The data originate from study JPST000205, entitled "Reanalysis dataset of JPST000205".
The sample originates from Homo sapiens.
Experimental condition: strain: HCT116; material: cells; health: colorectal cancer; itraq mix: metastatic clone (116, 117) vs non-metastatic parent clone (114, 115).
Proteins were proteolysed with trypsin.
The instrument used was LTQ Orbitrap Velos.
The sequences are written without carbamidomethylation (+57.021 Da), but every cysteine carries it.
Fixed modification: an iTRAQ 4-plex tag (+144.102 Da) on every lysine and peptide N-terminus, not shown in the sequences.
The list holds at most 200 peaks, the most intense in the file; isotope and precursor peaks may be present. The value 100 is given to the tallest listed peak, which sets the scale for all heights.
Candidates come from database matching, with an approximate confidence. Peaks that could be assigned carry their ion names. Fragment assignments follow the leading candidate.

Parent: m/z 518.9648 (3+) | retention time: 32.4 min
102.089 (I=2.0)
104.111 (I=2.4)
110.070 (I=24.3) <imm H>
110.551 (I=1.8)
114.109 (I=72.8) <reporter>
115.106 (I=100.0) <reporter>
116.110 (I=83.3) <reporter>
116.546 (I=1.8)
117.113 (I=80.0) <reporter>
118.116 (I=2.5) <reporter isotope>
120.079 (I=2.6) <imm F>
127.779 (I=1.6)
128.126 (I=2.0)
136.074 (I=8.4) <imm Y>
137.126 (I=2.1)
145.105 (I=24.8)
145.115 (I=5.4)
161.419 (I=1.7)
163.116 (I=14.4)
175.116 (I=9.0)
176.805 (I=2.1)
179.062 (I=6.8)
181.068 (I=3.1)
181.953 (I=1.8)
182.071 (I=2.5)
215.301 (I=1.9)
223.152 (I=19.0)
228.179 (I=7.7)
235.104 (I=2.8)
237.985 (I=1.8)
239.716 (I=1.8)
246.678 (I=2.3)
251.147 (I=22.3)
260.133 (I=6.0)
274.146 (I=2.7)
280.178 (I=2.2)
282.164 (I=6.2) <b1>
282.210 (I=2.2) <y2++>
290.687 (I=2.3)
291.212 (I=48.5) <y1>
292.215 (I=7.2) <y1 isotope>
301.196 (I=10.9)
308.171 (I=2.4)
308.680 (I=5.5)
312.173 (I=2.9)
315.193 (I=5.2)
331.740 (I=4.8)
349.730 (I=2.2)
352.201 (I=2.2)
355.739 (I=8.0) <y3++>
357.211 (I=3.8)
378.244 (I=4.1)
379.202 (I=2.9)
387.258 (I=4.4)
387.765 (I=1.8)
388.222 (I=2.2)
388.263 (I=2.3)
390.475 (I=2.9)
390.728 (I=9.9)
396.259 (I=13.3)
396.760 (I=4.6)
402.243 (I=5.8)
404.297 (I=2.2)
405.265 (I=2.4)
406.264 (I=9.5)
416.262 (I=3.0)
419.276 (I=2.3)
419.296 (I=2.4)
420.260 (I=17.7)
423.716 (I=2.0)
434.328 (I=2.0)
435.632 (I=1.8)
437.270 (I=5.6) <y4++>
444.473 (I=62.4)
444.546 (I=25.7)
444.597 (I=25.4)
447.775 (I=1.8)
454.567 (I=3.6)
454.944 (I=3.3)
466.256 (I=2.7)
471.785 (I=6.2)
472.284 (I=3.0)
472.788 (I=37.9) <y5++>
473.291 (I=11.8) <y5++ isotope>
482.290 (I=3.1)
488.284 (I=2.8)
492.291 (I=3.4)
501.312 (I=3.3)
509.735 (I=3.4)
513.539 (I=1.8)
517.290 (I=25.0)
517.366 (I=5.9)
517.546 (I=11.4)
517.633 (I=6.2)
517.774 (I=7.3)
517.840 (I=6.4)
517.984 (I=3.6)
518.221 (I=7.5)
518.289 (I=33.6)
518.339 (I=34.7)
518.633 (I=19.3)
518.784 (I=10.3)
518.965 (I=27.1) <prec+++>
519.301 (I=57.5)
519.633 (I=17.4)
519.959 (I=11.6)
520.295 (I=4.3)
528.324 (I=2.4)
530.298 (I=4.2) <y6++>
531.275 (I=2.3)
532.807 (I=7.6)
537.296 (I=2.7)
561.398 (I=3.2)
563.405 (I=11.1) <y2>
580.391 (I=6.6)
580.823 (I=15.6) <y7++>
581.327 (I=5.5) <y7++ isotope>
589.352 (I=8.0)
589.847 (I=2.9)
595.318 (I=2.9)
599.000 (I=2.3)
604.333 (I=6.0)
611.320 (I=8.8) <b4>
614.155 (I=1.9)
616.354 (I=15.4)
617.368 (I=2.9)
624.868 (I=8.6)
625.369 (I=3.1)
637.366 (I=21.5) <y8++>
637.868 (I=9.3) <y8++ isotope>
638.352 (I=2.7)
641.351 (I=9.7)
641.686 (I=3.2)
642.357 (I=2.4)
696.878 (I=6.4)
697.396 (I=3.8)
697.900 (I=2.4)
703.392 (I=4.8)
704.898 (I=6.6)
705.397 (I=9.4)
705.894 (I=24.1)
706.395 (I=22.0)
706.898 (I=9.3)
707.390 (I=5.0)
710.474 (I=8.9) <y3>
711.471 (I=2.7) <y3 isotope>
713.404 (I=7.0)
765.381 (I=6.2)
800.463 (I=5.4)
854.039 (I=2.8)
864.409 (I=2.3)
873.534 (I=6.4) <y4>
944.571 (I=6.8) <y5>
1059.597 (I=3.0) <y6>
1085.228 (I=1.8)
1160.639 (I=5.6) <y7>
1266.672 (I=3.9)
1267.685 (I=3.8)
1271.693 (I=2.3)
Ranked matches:
  HLTDAYFKK, probability 90%
Mods: only the fixed ones
Intensity explained: 40%
Bonds covered: 8 of 8
Organism: Homo sapiens
Stretches of unproven order: none